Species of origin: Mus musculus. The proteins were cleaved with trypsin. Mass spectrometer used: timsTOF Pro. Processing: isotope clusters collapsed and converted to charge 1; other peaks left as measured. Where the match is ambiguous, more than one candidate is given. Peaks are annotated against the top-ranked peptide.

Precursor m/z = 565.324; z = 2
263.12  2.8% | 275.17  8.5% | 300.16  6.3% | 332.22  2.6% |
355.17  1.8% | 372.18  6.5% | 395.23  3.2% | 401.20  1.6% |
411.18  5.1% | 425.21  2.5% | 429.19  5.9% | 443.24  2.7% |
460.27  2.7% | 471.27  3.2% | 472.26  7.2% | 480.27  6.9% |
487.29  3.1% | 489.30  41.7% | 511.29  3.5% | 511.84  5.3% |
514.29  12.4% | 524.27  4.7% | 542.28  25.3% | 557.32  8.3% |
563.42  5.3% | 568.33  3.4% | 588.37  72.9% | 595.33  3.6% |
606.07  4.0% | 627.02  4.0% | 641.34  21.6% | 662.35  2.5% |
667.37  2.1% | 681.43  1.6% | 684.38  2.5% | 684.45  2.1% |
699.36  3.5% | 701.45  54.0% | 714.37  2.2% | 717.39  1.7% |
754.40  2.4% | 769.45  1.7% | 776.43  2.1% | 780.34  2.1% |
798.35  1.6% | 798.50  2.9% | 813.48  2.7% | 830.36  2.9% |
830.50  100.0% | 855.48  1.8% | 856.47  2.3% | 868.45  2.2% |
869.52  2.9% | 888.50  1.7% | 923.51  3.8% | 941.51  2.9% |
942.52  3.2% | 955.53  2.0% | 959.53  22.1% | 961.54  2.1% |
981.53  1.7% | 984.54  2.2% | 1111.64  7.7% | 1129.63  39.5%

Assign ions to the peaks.
y2 +QK 275.17 | y3 +K[+86.0368] 489.30 | y4 +V 588.37 | y5 +L 701.45 | y6 +E 830.50 | y7 +E 959.53 | y7^2 480.27 | b3 +GLE 300.16 | b4 +E 429.19 | b5 +L 542.28 | b6 +V 641.34 | b7 +K[+86.0368] 855.48 | y6-NH3 813.48 | y7-H2O 941.51 | y7-NH3 942.52 | y7-H2O^2 471.27 | b4-H2O 411.18 | b5-H2O 524.27 | a4 401.20 | a5 514.29 | parent 1129.63 | internal LEE 372.18

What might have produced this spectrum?
- GLEELVK[+86.0368]QK	0.90

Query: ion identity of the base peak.
Ion y6 is the peak at m/z 830.50: the last 6 residues (ELVKQK), charge 1+.

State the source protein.
Filamin-B (Flnb, Q80X90), residues 496 to 504.

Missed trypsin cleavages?
It has none.